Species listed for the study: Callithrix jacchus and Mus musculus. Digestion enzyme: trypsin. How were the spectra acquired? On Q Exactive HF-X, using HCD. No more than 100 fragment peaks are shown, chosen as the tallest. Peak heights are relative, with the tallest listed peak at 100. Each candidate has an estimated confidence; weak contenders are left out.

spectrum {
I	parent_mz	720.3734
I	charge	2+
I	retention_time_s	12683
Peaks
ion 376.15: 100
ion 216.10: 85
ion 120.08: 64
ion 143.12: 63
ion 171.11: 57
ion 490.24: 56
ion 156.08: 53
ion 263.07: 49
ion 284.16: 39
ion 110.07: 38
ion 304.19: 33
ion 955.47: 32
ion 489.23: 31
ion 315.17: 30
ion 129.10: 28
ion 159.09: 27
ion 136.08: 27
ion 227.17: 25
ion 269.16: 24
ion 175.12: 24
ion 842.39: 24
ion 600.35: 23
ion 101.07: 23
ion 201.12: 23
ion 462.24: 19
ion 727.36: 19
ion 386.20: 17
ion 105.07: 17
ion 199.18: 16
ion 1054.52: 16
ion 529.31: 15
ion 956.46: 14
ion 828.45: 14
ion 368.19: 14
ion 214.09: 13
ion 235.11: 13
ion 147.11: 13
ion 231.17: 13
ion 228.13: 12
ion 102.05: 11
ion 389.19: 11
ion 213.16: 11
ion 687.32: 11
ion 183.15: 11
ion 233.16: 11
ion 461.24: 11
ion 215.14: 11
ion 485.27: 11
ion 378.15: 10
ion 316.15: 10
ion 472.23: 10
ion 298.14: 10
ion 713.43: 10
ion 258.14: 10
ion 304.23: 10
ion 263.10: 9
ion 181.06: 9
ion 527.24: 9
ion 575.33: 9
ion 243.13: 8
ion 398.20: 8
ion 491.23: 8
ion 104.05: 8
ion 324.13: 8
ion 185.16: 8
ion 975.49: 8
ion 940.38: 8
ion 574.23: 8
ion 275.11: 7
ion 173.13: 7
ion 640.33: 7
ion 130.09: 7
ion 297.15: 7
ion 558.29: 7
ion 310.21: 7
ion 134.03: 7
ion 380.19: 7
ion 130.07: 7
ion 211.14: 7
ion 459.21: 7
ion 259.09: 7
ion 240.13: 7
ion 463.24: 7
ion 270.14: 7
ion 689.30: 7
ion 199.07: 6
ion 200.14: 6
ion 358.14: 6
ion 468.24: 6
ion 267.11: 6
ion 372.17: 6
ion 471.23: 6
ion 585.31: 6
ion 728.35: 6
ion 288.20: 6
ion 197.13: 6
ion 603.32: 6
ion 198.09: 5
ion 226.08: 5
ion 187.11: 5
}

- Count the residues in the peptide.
  It has 13 residues.

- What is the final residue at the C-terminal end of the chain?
  Histidine [H].

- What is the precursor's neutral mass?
  1438.732 Da, which is the difference m/z − 1.00728 multiplied by 2.

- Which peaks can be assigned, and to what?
  156.08 (y1 +H); 269.16 (y2 +I); 398.20 (y3 +E); 527.24 (y4 +E); 640.33 (y5 +L); 727.36 (y6 +S); 842.39 (y7 +D); 955.47 (y8 +L); 171.11 (b2 +AV); 258.14 (b3 +S); 386.20 (b4 +Q); 485.27 (b5 +V); 380.19 (y3-H2O); 240.13 (b3-H2O); 368.19 (b4-H2O); 468.24 (b5-NH3); 143.12 (a2); 297.15 (int(VSQ-H2O)); 298.14 (int(LDS-H2O)); 315.17 (int(VSQ)); 316.15 (int(LDS)); 372.17 (int(LEE)); 459.21 (int(SLEE)); 101.07 (Q immonium); 102.05 (E immonium); 110.07 (H immonium)

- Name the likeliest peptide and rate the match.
  AVSQVLDSLEEIH 99%

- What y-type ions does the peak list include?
  y1, y2, y3, y4, y5, y6, y7 and y8.

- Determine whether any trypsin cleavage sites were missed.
  Missed cleavages: none.

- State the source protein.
  Peripheral plasma membrane protein CASK (Cask, O70589, Mus musculus), residues 346 to 358 (shared; other genes: 1).